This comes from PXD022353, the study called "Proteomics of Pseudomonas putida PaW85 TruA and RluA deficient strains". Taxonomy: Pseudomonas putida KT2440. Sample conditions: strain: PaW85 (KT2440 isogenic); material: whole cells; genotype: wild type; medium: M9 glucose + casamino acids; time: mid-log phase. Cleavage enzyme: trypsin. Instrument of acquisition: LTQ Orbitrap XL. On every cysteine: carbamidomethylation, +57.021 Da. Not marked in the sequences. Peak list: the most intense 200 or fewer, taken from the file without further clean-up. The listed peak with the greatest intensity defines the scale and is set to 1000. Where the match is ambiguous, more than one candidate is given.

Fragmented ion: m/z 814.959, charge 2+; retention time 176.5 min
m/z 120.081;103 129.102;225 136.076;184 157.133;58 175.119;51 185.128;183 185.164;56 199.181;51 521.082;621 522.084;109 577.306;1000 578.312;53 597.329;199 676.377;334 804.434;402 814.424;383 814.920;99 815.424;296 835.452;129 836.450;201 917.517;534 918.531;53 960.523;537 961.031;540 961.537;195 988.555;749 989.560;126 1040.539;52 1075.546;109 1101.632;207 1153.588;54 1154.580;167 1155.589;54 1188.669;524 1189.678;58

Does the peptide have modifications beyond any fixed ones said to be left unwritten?
None to report.

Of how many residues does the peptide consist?
A total of 16 residues.

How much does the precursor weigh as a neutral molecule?
1627.903 Da, obtained as 2 × (m/z − 1.00728).

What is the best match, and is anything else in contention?
ALAGQSLALQVPAFSR
Assignment confidence: very strong

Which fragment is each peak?
ion	m/z
y1 +R	175.119
y5	577.306
y6 +V	676.377
y7 +Q	804.434
y8 +L	917.517
y9 +A	988.555
y10 +L	1101.632
y11 +S	1188.669
b2 +AL	185.128
a2	157.133
F immonium	120.081
y5 M+1	578.312
y9 M+1	989.560
y11 M+1	1189.678